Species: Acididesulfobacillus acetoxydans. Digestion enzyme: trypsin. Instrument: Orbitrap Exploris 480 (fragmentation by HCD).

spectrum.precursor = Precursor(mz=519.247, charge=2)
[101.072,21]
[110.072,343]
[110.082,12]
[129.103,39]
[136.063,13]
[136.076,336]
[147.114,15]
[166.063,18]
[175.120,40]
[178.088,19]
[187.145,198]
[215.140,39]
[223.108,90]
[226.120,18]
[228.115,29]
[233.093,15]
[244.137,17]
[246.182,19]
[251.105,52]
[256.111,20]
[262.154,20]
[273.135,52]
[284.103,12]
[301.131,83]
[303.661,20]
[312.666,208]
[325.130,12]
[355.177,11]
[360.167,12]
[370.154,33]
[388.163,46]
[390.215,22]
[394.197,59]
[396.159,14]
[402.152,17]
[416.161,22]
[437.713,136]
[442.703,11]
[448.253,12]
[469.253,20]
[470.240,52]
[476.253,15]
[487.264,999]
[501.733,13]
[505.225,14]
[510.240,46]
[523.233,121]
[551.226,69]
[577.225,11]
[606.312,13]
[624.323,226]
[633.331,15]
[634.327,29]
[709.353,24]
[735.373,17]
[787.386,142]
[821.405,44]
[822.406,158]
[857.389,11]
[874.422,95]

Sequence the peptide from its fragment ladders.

The neutral mass is 1036.479 Da for the 2+ precursor at m/z 519.247.

y series (read from the C-terminus; start 19.018, water plus a proton):
y1 175.120: +156.102 = R
y2 262.154: +87.034 = S
y3 390.215: +128.061 = Q
y4 487.264: +97.049 = P
y5 624.323: +137.059 = H
y6 787.386: +163.063 = Y
y7 874.422: +87.036 = S
From: last y ion; to: whole peptide (MH+); difference: 163.06 = Y

b series, read from the N-terminus, starting from a proton (1.007):
b2 251.105: +250.098 = perhaps S + Y (order unknown)
b4 551.226: +300.121 = perhaps H + Y, or N + W (order unknown)

The sequence assigned to this spectrum is YSYHPQSR, and its computed mass is 1036.473 Da.

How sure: 99%
Fragment assignments: immonium Q 101.07 | immonium H 110.07 | immonium Y 136.08 | y1 175.12 | a2 223.11 | int PQ 226.12 | b2-H2O 233.09 | y4^2 244.14 | b2 251.11 | y2 262.15 | int YH-CO 273.14 | int YH 301.13 | y5-H2O^2 303.66 | y5^2 312.67 | int SYH-H2O 370.15 | int SYH 388.16 | y3 390.22 | y6^2 394.20 | b3-H2O 396.16 | y7^2 437.71 | y4-H2O 469.25 | y4-NH3 470.24 | y4 487.26 | p-H2O^2 510.24 | a4 523.23 | b4 551.23 | y5-H2O 606.31 | y5 624.32 | y6 787.39 | y7-NH3 857.39 | y7 874.42